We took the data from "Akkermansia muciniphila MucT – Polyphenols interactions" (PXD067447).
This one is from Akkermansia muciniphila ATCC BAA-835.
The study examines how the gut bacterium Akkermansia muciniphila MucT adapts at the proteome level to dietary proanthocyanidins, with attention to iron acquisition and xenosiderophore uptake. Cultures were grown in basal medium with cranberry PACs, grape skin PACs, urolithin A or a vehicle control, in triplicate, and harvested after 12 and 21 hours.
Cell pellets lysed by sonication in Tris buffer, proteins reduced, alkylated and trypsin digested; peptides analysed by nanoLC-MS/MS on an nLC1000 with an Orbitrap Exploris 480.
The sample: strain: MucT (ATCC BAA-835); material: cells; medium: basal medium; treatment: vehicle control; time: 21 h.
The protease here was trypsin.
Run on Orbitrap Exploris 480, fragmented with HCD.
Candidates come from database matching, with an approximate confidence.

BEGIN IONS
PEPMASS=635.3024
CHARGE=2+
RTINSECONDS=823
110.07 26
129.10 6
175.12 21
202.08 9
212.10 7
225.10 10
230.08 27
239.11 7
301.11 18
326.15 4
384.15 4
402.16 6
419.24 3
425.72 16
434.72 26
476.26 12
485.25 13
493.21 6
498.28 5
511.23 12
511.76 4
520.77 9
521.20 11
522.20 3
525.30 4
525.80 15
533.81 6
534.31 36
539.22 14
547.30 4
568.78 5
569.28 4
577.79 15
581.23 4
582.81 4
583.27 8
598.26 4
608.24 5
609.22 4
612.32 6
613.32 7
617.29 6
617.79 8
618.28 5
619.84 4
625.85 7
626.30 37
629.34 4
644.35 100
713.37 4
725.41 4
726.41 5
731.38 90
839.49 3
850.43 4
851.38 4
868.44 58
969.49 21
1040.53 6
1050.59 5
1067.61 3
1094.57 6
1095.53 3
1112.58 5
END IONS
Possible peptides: {"DNATHSPAGPFR": "99%"}
Modifications: none | Mass error: +0.4 ppm | Intensity explained: 75% | Bond coverage: 10 of 11 | Neutral mass: 1268.590 Da | Residues whose order the peaks leave open: P10-F11
Peak identities:
- y6, 644.35
- y7, 731.38
- y8, 868.44
- parent-H2O^2, 626.30
- b2, 230.08
- y8^2, 434.72
- imm H, 110.07
- y9, 969.49
- y1, 175.12
- b3, 301.11
- y8-H2O^2, 425.72
- y11^2, 577.79
- b5, 539.22
- y9^2, 485.25
- a5, 511.23
- y4, 476.26
- HS internal, 225.10
- y10^2, 520.77
- a2, 202.08
- TH internal, 239.11
- b4, 402.16
- y10, 1040.53
- b6-H2O, 608.24
- y11-H2O^2, 568.78
- b4-H2O, 384.15
- y5, 547.30
- y10-H2O^2, 511.76
- THS internal, 326.15
- y7-H2O, 713.37
- y11-NH3^2, 569.28
- y8-H2O, 850.43
- b6-NH3, 609.22
- b5-NH3, 522.20
- y3, 419.24